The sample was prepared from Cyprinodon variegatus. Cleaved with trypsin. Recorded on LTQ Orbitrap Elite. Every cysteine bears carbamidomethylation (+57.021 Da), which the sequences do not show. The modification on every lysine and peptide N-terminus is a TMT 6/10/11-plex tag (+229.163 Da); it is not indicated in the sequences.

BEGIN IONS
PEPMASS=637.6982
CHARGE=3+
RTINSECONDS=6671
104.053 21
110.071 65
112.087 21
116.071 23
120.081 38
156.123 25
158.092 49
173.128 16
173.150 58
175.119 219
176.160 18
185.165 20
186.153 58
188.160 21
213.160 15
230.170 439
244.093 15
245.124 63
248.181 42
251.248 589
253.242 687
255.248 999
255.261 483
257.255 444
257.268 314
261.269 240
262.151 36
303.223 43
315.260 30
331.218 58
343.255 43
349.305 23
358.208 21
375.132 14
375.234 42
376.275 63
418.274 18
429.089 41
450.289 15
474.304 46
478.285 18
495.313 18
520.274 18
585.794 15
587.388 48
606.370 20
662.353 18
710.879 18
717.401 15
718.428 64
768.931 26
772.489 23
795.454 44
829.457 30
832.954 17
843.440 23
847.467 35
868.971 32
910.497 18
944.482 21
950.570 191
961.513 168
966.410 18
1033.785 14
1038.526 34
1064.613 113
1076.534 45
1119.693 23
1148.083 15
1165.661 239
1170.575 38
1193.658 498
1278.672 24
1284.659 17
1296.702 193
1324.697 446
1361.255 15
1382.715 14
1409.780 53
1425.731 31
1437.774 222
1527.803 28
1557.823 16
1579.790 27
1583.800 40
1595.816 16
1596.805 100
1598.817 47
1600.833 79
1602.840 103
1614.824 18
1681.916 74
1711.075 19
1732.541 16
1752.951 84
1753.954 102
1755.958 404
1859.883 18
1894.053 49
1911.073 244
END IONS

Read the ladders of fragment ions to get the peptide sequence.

The precursor ion (m/z 637.6982, charge 3+) has a neutral mass of 1910.073 Da.

The y series goes from the C-terminus, and its starting value is water plus a proton (19.018):
y1 175.119: +156.101 = R
y2 262.151: +87.032 = S
y3 375.234: +113.083 = L/I
y4 474.304: +99.070 = V
y5 587.388: +113.084 = L/I
y6 718.428: +131.040 = M
y7 847.467: +129.039 = E
y8 961.513: +114.046 = N
y9 1076.534: +115.021 = D
Last y ion to MH+: 834.55 = residues left unassigned

Stepping through the b ions from the N-terminus, beginning from a proton (1.007):
b1 331.218: +330.211 = T with the terminal +229.16
b2 478.285: +147.067 = F
b4 950.570: +472.285 = a gap, perhaps D + K(+229.16)
b5 1064.613: +114.043 = N
b6 1193.658: +129.045 = E
b7 1324.697: +131.039 = M
b8 1437.774: +113.077 = L/I

The complement of y 1076.534 lies 357.27 from b 478.285: K(+229.16)

With a calculated mass of 1910.070 Da, TFKDNEMLVLSR is the matched peptide. Telling L from I takes more than these masses.

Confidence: high, 99%
Matched peaks:
  175.119 y1 +R
  262.151 y2 +S
  375.234 y3 +L
  474.304 y4 +V
  587.388 y5 +L
  718.428 y6 +M
  847.467 y7 +E
  961.513 y8 +N
  1076.534 y9 +D
  717.401 y10^2 +K
  331.218 b1 +T
  478.285 b2 +F
  418.274 b3^2 +K
  950.570 b4 +D
  1064.613 b5 +N
  1193.658 b6 +E
  1324.697 b7 +M
  1437.774 b8 +L
  768.931 b9^2 +V
  158.092 y1-NH3
  245.124 y2-NH3
  358.208 y3-NH3
  829.457 y7-H2O
  944.482 y8-NH3
  710.879 b8-NH3^2
  303.223 a1
  450.289 a2
  1165.661 a6
  1296.702 a7
  1409.780 a8
  1911.073 precursor
  375.132 int NEM
  104.053 imm(M)
  112.087 imm(R-NH3)
  120.081 imm(F)
  230.170 tag ion